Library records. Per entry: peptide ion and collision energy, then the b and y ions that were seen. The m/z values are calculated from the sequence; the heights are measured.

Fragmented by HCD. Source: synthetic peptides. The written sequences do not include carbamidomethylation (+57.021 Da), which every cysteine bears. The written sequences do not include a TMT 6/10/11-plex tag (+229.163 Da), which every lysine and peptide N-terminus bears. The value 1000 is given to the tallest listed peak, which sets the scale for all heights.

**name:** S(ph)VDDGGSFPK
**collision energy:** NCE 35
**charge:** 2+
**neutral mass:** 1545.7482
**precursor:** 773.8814
mass | Abund | ion
----- | ----- | -----
376.276 | 220 | y1
397.169 | 130 | b1
473.328 | 1000 | y2
611.264 | 60 | b3
620.397 | 120 | y3
707.429 | 60 | y4
726.291 | 70 | b4
764.450 | 70 | y5
821.472 | 320 | y6
936.499 | 130 | y7
1051.526 | 80 | y8
1150.594 | 40 | y9

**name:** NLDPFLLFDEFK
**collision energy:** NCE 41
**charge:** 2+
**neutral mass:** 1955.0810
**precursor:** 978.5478
mass | Abund | ion
----- | ----- | -----
344.213 | 510 | b1
376.276 | 210 | y1
457.297 | 190 | b2
523.344 | 180 | y2
572.324 | 1000 | b3
652.387 | 200 | y3
669.377 | 60 | b4
767.414 | 90 | y4
816.445 | 140 | b5
914.482 | 100 | y5
929.529 | 100 | b6
1027.566 | 70 | y6
1042.613 | 30 | b7
1140.650 | 30 | y7
1287.719 | 10 | y8
1304.709 | 20 | b9
1384.771 | 70 | y9

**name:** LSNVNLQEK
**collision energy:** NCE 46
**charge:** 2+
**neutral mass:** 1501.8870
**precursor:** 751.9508
mass | Abund | ion
----- | ----- | -----
343.254 | 770 | b1
376.276 | 440 | y1
430.286 | 660 | b2
505.318 | 240 | y2
544.329 | 1000 | b3
633.377 | 140 | y3
643.398 | 300 | b4
746.461 | 90 | y4
757.441 | 540 | b5
860.504 | 70 | y5
870.525 | 80 | b6
959.572 | 30 | y6

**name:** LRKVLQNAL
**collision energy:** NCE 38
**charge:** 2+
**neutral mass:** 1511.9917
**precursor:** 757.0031
mass | Abund | ion
----- | ----- | -----
132.102 | 30 | y1
203.139 | 40 | y2
317.182 | 20 | y3
343.254 | 70 | b1
478.344 | 150 | b4^2
499.355 | 60 | b2
534.887 | 210 | b5^2
585.880 | 20 | y8^2
598.916 | 460 | b6^2
655.937 | 1000 | b7^2
691.456 | 380 | b8^2
955.682 | 20 | b4
1014.651 | 50 | y7
1068.766 | 40 | b5
1170.752 | 40 | y8
1196.824 | 50 | b6

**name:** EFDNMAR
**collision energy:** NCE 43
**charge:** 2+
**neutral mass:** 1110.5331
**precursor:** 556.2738
mass | Abund | ion
----- | ----- | -----
175.119 | 1000 | y1
246.156 | 100 | y2
359.213 | 390 | b1
377.197 | 90 | y3
491.239 | 940 | y4
506.281 | 180 | b2
606.266 | 80 | y5
621.308 | 920 | b3
735.351 | 800 | b4
753.335 | 190 | y6
866.392 | 120 | b5

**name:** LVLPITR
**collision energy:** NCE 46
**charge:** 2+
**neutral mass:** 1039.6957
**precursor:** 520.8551
mass | Abund | ion
----- | ----- | -----
175.119 | 670 | y1
276.167 | 90 | y2
343.254 | 580 | b1
389.251 | 30 | y3
442.323 | 850 | b2
486.303 | 250 | y4
555.407 | 1000 | b3
599.388 | 90 | y5
652.460 | 40 | b4
698.456 | 140 | y6
765.544 | 30 | b5

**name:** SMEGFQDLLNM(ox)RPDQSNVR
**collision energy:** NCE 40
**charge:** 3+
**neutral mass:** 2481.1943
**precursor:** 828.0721
mass | Abund | ion
----- | ----- | -----
175.119 | 720 | y1
274.187 | 100 | y2
317.202 | 300 | b1
388.230 | 90 | y3
408.204 | 40 | y7^2
448.243 | 130 | b2
475.262 | 140 | y4
486.254 | 70 | y8^2
577.285 | 250 | b3
603.321 | 1000 | y5
634.307 | 430 | b4
718.348 | 80 | y6
729.878 | 10 | y12^2
781.375 | 260 | b5
815.401 | 600 | y7
909.434 | 140 | b6
953.465 | 20 | y16^2
1024.461 | 520 | b7
1083.507 | 20 | y18^2
1118.537 | 10 | y9
1137.545 | 100 | b8
1250.629 | 40 | b9
1364.672 | 20 | b10

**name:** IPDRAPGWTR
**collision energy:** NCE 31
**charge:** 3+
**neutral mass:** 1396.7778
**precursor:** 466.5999
mass | Abund | ion
----- | ----- | -----
175.119 | 610 | y1
308.664 | 360 | y5^2
343.254 | 420 | b1
356.221 | 470 | b4^2
391.740 | 120 | b5^2
422.233 | 1000 | y7^2
468.777 | 100 | b7^2
519.267 | 110 | y4
528.273 | 360 | y9^2
555.334 | 510 | b3
561.817 | 230 | b8^2
612.340 | 260 | b9^2
616.320 | 640 | y5
687.357 | 260 | y6

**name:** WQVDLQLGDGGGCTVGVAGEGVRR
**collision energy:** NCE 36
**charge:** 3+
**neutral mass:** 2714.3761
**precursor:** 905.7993
mass | Abund | ion
----- | ----- | -----
175.119 | 213 | y1
244.159 | 106 | y4^2
331.220 | 21 | y2
337.191 | 21 | y6^2
372.709 | 43 | y7^2
416.250 | 149 | b1
422.243 | 21 | y8^2
450.754 | 64 | y9^2
487.310 | 64 | y4
544.308 | 192 | b2
550.812 | 43 | y11^2
643.377 | 128 | b3
659.338 | 21 | y13^2
673.374 | 21 | y6
687.849 | 21 | y14^2
716.360 | 1000 | y15^2
744.411 | 85 | y7
758.403 | 511 | b4
802.384 | 43 | y17^2
843.480 | 43 | y8
871.488 | 213 | b5
922.955 | 43 | y19^2
979.497 | 383 | y20^2
999.546 | 362 | b6
1037.011 | 64 | y21^2
1086.545 | 64 | y22^2
1112.630 | 170 | b7
1150.574 | 85 | y23^2
1169.652 | 64 | b8
1271.140 | 85 | b23^2
1284.679 | 277 | b9
1341.700 | 21 | b10
1398.721 | 21 | b11
1431.712 | 64 | y15
1455.743 | 43 | b12